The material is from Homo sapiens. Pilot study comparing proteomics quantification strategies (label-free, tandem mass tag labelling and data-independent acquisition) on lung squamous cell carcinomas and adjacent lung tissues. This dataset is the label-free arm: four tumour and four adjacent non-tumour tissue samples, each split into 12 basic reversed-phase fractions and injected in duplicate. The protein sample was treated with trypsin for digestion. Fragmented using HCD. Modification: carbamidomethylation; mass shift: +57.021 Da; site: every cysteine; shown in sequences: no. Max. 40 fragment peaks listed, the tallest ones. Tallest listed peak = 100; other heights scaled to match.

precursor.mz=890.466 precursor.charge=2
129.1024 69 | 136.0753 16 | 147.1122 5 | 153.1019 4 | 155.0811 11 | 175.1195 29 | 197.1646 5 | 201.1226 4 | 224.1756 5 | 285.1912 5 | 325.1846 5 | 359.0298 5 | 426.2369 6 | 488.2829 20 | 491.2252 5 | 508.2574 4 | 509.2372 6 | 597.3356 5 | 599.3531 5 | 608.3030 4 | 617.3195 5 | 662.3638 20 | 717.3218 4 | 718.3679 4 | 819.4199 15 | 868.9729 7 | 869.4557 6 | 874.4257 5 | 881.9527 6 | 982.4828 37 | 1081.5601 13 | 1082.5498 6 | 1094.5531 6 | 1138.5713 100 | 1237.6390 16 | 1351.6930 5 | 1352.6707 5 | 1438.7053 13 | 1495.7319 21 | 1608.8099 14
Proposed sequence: [+43.0058]-KLGSNVGVYTTEALER
Reliability: 99%
Modified residues: carbamylation on the N-terminus | Chemical formula: C76H126N22O27 | Calculated mass: 1778.9163 Da | Protein: Hemoglobin subunit theta-1 (HBQ1, P09105) | Protein positions: 17-32 | Protein's organism: Homo sapiens | Order taken from the database: A13-E15
Fragment ions: 136.0753 -> Y immonium, 175.1195 -> y1, 285.1912 -> b2, 325.1846 -> b3-NH3, 488.2829 -> y4, 617.3195 -> y5, 718.3679 -> y6, 819.4199 -> y7, 881.9527 -> precursor-NH3 2+, 982.4828 -> y8, 1081.5601 -> y9, 1138.5713 -> y10, 1237.6390 -> y11, 1351.6930 -> y12, 1438.7053 -> y13, 1495.7319 -> y14, 1608.8099 -> y15